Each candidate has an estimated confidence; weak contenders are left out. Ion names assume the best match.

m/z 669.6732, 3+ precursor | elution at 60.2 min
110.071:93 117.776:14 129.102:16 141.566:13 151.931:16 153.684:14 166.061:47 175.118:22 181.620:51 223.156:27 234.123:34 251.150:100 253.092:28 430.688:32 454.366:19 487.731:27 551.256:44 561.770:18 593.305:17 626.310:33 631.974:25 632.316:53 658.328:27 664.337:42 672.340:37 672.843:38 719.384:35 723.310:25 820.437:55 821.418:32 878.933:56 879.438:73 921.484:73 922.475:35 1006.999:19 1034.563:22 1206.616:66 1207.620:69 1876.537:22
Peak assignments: 110.071 imm(H), 175.118 y1, 223.156 a2, 251.150 b2, 253.092 int(HD), 593.305 b6, 631.974 y18^3, 664.337 b7, 672.340 y12^2, 672.843 y12^2 isotope, 719.384 y6, 820.437 y7, 821.418 y16^2, 878.933 y17^2, 879.438 y17^2 isotope, 921.484 y8, 1034.563 y9, 1206.616 y11, 1207.620 y11 isotope
Proposed peptide: LHDGGLAHGDLTTSNMLVR (prob. 0.99)
Elemental formula: C84H139N27O28S
Calculated mass: 2006.0004 Da
Precursor error: -1.3 ppm
Explained intensity: 62%
Cleavages seen: 11 of 18
Precursor neutral mass: 2005.998 Da
Order taken from the database: G4-L6, G9-D10, S14-V18

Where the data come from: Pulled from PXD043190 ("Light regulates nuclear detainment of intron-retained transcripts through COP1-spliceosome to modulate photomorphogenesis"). This sample is of Arabidopsis thaliana origin. Sample details: genotype: DCS3 overexpression (HA tag); treatment: immunoprecipitation bait DCS3 (HA tag). The peptides result from digestion with trypsin. MS2 spectra: HCD, acquired on Orbitrap Fusion.